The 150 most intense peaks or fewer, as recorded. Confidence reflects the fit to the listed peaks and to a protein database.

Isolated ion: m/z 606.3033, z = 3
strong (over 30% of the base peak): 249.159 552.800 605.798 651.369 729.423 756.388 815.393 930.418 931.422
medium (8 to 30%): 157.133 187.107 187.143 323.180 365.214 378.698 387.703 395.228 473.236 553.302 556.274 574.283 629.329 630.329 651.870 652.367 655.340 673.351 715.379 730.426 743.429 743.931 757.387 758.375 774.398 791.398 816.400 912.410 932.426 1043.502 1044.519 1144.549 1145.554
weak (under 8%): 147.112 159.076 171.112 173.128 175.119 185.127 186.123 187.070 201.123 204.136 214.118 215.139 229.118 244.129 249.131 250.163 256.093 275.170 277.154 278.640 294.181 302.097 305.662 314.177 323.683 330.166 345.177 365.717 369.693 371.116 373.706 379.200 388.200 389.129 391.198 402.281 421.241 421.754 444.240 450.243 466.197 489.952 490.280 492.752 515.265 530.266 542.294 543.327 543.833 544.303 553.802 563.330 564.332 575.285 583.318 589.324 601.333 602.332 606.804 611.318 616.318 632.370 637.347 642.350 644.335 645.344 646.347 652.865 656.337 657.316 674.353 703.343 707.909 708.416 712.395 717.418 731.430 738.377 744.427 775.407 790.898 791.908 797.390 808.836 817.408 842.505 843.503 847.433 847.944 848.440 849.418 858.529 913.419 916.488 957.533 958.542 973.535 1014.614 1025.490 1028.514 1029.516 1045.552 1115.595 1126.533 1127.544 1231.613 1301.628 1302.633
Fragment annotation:
y8: 930.418
y7: 815.393
y8 13C: 931.422
b7-H2O: 756.388
y5: 629.329
int TI-CO: 187.143
b7: 774.398
y9: 1043.502
y10: 1144.549
y7 13C: 816.400
b6: 673.351
b5: 574.283
b6-H2O: 655.340
b5-H2O: 556.274
b7^2: 387.703
y3: 395.228
y6: 758.375
b7-H2O^2: 378.698
y8 13C2: 932.426
b7-H2O 13C: 757.387
b4: 473.236
y8-H2O: 912.410
y5 13C: 630.329
y10 13C: 1145.554
y1: 147.112
y4: 542.294
int TID: 330.166
b7 13C: 775.407
b3: 345.177
y2: 294.181
int TV: 201.123
int TI: 215.139
y15-H2O^2: 849.418
int ID: 229.118
y2-NH3: 277.154
int TV-CO: 173.128
b6 13C: 674.353
y8-H2O 13C: 913.419
y7 13C2: 817.408
int GK[Carboxymethyl]: 244.129
y5-H2O: 611.318
b7-H2O^2 13C: 379.200
y10-H2O: 1126.533
int DGE: 302.097
b2: 159.076
b9-H2O^2: 492.752
b5 13C: 575.285
int DGES: 389.129
y9-H2O: 1025.490
b5-H2O^2: 278.640
int GE: 187.070
b8^2: 444.240
y10-H2O 13C: 1127.544
b10^2: 530.266
Sequence: TGK[Carboxymethyl]QTVTIDGESFTFK
ID confidence: favoured
Close rivals: none

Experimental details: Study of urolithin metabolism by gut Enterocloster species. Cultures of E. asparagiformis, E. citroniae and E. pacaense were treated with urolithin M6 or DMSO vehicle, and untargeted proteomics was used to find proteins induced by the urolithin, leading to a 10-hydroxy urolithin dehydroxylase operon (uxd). Sample conditions: material: cell lysate; treatment: vehicle (DMSO); time: 4 h. Enzyme: trypsin. Run on Orbitrap Fusion.